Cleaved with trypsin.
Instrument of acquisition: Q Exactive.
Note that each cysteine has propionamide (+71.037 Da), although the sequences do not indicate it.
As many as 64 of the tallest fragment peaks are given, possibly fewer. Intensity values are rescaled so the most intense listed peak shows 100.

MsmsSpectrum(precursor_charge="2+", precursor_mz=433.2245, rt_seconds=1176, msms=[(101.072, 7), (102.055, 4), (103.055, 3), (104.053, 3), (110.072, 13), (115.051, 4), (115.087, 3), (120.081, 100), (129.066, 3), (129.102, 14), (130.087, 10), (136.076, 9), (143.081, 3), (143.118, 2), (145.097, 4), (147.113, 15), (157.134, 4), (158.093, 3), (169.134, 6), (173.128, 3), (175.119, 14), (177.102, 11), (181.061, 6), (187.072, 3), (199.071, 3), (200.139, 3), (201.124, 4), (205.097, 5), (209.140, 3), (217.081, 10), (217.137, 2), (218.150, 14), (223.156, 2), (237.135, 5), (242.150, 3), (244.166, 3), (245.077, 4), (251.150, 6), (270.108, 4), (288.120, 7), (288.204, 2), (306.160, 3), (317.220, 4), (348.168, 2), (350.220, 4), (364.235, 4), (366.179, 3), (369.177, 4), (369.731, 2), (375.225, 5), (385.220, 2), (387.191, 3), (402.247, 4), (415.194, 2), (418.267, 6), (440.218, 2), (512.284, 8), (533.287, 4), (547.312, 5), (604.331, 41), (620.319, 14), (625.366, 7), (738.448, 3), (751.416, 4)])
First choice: GGFGETVAK (prob. 99%)
Share of listed intensity explained: 55%
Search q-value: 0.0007
Order not shown by the fragments: none
Assigned peaks:
m/z 120.081: imm. F
m/z 604.331: y6
m/z 147.113: y1
m/z 218.150: y2
m/z 129.102: y1-H2O
m/z 177.102: internal-GF-CO
m/z 130.087: y1-NH3
m/z 288.120: internal-GET
m/z 418.267: y4
m/z 547.312: y5
m/z 205.097: internal-GF
m/z 317.220: y3
m/z 270.108: internal-GET-H2O
m/z 102.055: imm. E
m/z 201.124: y2-NH3
m/z 115.051: b2
m/z 200.139: y2-H2O
m/z 187.072: internal-GE
m/z 387.191: internal-GETV